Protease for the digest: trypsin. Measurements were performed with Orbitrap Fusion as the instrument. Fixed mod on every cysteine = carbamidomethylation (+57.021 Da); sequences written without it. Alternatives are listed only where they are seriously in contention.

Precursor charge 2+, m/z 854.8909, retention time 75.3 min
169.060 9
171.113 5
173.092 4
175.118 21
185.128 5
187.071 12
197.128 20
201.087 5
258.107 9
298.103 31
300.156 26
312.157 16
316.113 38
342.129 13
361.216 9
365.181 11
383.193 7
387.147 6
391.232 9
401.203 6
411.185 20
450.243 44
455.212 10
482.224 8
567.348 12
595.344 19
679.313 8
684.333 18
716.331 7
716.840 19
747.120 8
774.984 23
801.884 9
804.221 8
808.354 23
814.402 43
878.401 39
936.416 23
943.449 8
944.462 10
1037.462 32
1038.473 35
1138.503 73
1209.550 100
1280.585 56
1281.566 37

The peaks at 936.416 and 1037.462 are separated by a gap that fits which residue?
The two peaks differ by 101.046; this matches threonine (T), residue mass 101.048.

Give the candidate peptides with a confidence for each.
EGELAATTQENDAGFR
Confidence in the match: firm
Other candidates: none in contention

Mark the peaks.
- y1, 175.118
- y4, 450.243
- y6, 679.313
- y7, 808.354
- y8, 936.416
- y9, 1037.462
- y10, 1138.503
- y11, 1209.550
- y12, 1280.585
- b2, 187.071
- b3, 316.113
- b2-H2O, 169.060
- b3-H2O, 298.103
- b4-H2O, 411.185
- b5-H2O, 482.224
- internal AT, 173.092
- internal LA, 185.128
- internal QE, 258.107
- internal GEL, 300.156
- y9 isotope, 1038.473